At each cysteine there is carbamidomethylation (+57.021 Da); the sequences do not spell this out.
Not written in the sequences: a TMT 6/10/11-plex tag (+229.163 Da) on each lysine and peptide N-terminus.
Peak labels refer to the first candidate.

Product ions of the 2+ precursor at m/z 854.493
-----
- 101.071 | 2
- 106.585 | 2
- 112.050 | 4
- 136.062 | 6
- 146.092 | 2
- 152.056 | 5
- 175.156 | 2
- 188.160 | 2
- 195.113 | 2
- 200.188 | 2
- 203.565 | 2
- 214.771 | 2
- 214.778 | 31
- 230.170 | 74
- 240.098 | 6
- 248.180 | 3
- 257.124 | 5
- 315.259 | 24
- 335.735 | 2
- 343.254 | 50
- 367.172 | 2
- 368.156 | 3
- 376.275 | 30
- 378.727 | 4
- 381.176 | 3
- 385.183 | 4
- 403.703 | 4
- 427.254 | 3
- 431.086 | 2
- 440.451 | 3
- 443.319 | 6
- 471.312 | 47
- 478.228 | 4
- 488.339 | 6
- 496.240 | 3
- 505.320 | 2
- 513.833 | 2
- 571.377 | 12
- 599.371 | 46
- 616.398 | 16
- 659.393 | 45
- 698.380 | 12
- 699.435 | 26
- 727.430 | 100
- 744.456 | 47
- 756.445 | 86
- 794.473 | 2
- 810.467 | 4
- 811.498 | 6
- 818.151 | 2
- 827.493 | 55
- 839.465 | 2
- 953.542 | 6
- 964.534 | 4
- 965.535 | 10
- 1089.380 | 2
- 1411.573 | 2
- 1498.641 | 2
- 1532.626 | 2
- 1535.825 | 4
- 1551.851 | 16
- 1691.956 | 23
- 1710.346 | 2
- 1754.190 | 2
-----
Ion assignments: y1 +K at 376.275, y2 +E at 505.320, y4 +PG at 659.393, y5 +P at 756.445, y5++ at 378.727, y6++ +P at 427.254, b1 +I at 343.254, b2 +Q at 471.312, b3 +Q at 599.371, b4 +Q at 727.430, y7-NH3 at 964.534, a1 at 315.259, a2 at 443.319, a3 at 571.377, a4 at 699.435, internal PP at 195.113, internal QQ at 257.124, internal PPGE at 381.176, internal QQQ at 385.183, internal PPPGE at 478.228, immonium Q at 101.071, tag ion at 230.170
Best candidate: IQQQQPPPGEK, probability 99%
Modifications: only the fixed ones
Monoisotopic mass: 1706.9721 Da
Intensity explained: 65%
Backbone bonds with an ion: 9 of 10
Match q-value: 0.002
Protein: Valine--tRNA ligase (VARS1, P26640)

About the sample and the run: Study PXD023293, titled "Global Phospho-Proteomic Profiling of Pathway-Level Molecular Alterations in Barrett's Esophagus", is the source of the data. Source species: Homo sapiens. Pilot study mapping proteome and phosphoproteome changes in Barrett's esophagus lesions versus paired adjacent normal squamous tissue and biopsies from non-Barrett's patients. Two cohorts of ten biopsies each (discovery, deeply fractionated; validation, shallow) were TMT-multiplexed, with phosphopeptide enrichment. Experimental condition: material: esophageal biopsy; multiplexed: Barrett's esophagus, paired adjacent normal and non-Barrett's control biopsies. The digestion used trypsin. Acquisition instrument: Q Exactive HF-X. Peaks come from MaxQuant's processed lists, in which most multiply charged fragments are given as 1+.